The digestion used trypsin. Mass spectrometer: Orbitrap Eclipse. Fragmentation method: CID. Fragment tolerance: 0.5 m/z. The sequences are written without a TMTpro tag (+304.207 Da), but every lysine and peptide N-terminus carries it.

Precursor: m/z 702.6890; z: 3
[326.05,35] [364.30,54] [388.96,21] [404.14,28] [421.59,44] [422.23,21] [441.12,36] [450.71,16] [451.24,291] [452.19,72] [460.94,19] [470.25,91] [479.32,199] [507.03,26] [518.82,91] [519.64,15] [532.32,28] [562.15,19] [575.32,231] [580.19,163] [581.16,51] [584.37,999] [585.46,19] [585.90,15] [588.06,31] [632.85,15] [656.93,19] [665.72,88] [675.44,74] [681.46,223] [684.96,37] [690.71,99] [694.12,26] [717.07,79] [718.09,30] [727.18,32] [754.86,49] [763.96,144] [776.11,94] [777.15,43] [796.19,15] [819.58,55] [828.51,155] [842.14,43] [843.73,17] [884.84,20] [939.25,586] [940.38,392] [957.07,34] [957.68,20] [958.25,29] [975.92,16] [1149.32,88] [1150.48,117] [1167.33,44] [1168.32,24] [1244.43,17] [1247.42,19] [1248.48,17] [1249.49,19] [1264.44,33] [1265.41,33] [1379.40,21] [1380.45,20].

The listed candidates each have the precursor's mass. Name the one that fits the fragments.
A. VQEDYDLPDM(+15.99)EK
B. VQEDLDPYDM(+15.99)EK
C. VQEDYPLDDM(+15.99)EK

The peptide is VQEDYPLDDM(+15.99)EK (C).

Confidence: 0.99
Fragment annotation: y1 (451.24), y2 (580.19), y3 (727.18), y4 (842.14), y4++ (421.59), y5 (957.07), y5++ (479.32), y7 (1167.33), y7++ (584.37), y8++ (665.72), b1 (404.14), b2 (532.32), b4 (776.11), b5 (939.25), b6++ (518.82), b7 (1149.32), b8 (1264.44), b9 (1379.40), b9++ (690.71), b10++ (763.96), b11++ (828.51), y7-NH3 (1150.48), b9-H2O++ (681.46), b10-H2O++ (754.86), b5++ or y5-H2O++ (470.25), b7++ or y7-H2O++ (575.32), y1 13C (452.19), y2 13C (581.16), b4 13C (777.15), b5 13C (940.38), y7 13C (1168.32), b8 13C (1265.41), b9 13C (1380.45)